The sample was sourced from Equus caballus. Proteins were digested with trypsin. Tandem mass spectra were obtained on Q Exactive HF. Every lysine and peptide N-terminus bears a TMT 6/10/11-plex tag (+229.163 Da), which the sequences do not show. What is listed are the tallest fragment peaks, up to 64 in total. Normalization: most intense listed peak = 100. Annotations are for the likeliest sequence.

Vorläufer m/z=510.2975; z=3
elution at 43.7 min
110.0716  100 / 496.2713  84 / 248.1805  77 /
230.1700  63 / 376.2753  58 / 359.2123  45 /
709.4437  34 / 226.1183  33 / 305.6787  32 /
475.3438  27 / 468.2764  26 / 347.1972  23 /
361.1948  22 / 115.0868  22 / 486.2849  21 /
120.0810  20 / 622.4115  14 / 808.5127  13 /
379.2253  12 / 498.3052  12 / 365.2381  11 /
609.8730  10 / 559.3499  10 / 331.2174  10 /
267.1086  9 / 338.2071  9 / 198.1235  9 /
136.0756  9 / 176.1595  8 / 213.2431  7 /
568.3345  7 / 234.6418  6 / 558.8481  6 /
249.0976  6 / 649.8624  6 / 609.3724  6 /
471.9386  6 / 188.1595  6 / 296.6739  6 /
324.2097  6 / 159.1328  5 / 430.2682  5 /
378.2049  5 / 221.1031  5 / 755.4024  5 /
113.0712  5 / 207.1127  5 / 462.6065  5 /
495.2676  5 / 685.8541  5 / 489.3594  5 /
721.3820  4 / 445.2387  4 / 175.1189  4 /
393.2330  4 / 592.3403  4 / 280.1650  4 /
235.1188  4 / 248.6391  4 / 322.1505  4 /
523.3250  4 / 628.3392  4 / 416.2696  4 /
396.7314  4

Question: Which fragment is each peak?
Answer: 376.2753 y1 +K, 475.3438 y2 +V, 622.4115 y3 +F, 709.4437 y4 +S, 808.5127 y5 +V, 359.2123 b1 +E, 496.2713 b2 +H, 248.6391 b2^2+, 721.3820 b4 +PQ, 361.1948 b4^2+, 445.2387 b6-H2O^2+, 331.2174 a1, 468.2764 a2, 198.1235 int. PQ-CO, 226.1183 int. PQ, 235.1188 int. HP, 110.0716 H immonium, 120.0810 F immonium, 230.1700 cleaved tag

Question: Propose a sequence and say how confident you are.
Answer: EHPQVSFVK [secure]

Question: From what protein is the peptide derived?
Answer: Glutaredoxin 3 (GLRX3, A0A9L0TUL0), residues 58 to 66; number of other genes with the same peptide: 1.